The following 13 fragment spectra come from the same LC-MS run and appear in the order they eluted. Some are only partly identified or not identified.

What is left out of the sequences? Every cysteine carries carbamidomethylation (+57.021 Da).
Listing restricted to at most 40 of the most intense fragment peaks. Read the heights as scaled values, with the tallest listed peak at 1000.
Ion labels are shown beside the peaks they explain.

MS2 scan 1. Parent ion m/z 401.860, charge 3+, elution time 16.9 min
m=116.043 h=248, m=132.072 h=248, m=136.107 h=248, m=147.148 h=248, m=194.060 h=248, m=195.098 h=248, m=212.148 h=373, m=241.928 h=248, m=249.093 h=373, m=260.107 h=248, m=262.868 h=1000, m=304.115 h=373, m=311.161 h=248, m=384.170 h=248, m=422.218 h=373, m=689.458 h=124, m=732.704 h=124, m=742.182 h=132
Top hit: no reliable match

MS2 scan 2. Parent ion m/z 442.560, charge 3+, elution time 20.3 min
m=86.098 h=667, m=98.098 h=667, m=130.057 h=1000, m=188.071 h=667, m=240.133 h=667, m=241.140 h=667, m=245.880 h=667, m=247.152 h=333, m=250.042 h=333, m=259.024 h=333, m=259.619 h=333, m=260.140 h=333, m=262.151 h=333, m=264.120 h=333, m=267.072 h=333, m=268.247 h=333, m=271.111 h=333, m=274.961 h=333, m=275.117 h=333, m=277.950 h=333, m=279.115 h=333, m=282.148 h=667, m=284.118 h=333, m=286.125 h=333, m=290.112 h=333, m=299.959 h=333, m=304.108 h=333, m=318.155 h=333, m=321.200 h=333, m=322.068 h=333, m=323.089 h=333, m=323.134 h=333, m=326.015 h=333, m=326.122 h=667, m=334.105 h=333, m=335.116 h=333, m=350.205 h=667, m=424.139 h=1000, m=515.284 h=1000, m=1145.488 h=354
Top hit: unidentified

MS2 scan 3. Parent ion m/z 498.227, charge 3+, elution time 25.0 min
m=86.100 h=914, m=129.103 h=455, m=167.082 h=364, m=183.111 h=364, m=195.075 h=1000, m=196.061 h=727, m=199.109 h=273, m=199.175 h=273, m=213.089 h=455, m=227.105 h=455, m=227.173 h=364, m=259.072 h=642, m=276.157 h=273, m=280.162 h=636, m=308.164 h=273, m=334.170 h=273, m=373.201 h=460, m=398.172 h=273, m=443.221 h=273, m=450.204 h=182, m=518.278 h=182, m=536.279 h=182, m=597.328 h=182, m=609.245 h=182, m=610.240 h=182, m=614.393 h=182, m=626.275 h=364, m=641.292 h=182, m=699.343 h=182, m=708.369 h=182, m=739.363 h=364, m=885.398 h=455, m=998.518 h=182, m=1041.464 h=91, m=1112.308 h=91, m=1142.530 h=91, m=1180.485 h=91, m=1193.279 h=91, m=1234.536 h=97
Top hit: no reliable match

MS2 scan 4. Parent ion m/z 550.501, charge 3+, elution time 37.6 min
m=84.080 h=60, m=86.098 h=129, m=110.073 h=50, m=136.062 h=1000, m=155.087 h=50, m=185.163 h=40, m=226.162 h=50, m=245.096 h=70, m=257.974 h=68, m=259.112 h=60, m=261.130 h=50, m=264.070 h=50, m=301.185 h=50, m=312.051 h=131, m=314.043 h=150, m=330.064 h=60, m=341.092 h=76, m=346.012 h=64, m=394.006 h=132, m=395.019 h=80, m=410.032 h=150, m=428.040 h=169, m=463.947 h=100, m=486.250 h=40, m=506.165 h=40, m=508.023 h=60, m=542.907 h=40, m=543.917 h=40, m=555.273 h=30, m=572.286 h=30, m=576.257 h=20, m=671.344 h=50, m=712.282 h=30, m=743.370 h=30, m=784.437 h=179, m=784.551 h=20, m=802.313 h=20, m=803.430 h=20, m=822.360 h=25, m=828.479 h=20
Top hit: unidentified

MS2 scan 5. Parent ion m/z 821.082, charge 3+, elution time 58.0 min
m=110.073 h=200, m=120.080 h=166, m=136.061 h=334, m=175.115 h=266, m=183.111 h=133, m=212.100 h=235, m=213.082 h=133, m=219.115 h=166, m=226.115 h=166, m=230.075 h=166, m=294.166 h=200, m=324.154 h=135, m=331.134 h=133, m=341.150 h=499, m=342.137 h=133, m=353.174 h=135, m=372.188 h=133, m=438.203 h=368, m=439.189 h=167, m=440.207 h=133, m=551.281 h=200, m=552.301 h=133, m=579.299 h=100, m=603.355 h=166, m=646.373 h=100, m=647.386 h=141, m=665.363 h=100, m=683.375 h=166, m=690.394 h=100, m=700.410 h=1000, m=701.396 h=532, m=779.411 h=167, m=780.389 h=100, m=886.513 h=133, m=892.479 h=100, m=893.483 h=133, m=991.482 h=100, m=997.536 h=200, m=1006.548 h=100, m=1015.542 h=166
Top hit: no confident match

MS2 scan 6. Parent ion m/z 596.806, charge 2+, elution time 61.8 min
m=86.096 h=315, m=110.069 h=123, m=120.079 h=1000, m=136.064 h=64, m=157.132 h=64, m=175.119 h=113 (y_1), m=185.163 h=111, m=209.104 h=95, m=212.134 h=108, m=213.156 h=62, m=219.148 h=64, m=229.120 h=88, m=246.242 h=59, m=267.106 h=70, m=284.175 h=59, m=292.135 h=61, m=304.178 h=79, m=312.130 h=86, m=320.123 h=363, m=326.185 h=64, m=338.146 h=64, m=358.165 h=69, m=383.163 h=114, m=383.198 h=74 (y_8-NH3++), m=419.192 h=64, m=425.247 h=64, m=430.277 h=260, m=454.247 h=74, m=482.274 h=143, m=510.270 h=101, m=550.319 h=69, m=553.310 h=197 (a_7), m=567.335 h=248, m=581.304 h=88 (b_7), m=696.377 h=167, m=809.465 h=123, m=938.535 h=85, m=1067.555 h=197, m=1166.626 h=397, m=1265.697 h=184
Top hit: QPGAGAVAGDPPR
Match confidence: low
Other candidates: HPFVDNVHAR at M+1 (very low)
The fragments do not clearly separate these candidates.

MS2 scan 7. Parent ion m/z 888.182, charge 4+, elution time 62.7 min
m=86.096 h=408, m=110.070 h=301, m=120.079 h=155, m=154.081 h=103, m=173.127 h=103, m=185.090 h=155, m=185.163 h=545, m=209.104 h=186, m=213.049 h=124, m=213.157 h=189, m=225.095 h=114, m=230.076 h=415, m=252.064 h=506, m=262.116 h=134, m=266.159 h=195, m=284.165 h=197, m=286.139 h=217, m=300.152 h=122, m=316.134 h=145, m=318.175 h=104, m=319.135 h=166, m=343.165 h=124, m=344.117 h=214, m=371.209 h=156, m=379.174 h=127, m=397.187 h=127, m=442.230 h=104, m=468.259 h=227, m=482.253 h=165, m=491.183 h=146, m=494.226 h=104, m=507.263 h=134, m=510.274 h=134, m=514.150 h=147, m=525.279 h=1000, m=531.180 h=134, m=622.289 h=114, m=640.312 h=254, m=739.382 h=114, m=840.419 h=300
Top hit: unknown

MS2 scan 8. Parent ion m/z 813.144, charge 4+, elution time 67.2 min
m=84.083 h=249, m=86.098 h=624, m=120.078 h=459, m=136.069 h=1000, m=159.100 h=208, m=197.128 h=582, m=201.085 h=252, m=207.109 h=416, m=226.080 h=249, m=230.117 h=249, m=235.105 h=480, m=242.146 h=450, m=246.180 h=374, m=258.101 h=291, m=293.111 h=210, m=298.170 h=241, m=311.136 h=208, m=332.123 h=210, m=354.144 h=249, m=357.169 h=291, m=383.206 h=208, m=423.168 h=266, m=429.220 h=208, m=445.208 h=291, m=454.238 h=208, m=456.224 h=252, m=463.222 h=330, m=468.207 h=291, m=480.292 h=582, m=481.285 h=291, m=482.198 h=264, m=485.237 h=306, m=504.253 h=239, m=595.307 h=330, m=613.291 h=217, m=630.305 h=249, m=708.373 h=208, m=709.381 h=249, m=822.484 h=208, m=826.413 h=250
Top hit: none found

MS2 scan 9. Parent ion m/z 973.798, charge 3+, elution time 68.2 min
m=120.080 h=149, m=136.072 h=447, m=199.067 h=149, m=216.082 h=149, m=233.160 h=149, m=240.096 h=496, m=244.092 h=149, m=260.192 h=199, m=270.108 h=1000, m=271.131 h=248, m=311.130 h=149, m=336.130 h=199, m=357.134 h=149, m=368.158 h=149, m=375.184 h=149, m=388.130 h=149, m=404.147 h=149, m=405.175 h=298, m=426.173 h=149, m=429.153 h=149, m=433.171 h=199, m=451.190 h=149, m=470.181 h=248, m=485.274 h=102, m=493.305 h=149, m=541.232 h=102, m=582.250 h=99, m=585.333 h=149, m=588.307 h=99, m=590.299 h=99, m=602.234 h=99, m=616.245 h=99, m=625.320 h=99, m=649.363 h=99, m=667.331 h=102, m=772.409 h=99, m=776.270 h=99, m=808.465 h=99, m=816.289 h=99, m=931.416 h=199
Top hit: unidentified

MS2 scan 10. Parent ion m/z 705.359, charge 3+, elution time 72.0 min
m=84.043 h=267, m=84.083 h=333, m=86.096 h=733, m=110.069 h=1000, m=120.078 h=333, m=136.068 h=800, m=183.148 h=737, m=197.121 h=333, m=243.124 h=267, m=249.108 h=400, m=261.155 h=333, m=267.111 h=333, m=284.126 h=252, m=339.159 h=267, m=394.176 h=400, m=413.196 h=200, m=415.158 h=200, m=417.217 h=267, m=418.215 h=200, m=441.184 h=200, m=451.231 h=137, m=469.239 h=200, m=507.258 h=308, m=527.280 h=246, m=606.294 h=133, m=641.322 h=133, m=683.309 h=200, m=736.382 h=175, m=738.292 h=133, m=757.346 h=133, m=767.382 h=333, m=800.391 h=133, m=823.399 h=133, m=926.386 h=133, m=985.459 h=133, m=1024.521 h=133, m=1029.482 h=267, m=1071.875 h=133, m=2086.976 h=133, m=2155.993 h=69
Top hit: unassigned

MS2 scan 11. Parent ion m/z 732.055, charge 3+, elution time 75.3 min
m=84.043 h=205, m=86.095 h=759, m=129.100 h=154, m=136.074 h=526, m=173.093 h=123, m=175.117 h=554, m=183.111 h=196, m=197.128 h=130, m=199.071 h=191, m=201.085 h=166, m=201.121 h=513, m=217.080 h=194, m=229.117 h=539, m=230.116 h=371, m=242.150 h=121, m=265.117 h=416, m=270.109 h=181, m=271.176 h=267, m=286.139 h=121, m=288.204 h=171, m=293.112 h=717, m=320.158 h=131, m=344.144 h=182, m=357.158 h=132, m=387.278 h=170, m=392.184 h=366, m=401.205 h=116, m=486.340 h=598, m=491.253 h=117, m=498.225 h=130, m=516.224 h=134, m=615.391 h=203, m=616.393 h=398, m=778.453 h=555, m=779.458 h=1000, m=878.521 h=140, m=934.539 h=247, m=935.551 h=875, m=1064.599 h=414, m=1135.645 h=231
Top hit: unknown

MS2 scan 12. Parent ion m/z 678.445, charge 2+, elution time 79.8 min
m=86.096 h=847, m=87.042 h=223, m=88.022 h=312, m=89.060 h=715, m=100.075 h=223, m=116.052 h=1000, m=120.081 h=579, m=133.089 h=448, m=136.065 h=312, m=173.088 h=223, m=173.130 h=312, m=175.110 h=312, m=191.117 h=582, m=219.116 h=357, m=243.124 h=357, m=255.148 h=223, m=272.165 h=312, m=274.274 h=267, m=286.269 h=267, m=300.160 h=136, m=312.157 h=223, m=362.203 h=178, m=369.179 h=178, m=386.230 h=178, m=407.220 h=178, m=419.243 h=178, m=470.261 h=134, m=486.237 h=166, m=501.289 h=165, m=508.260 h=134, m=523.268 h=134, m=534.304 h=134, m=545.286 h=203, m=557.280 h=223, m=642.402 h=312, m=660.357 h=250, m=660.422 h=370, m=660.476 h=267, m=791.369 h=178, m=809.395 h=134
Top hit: no confident match

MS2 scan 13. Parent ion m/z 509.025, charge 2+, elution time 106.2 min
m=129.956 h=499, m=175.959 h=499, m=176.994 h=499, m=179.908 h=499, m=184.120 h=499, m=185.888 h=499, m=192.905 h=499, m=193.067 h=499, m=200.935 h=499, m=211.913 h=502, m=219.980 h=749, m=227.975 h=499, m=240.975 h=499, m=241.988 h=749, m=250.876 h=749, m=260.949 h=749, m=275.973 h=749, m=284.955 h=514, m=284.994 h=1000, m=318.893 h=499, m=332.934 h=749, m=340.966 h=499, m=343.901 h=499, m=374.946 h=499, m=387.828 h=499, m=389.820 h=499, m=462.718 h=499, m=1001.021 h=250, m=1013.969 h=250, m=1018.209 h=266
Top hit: unidentified

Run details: Phosphoproteomic-style LC-MS/MS runs of what is probably Klebsiella pneumoniae, with peptides enriched by hydroxy acid-modified metal oxide chromatography (HAMMOC). Runs include enriched samples, a precipitate fraction and a magA-labelled sample set, each in duplicate. Enzymatic digestion was performed using trypsin.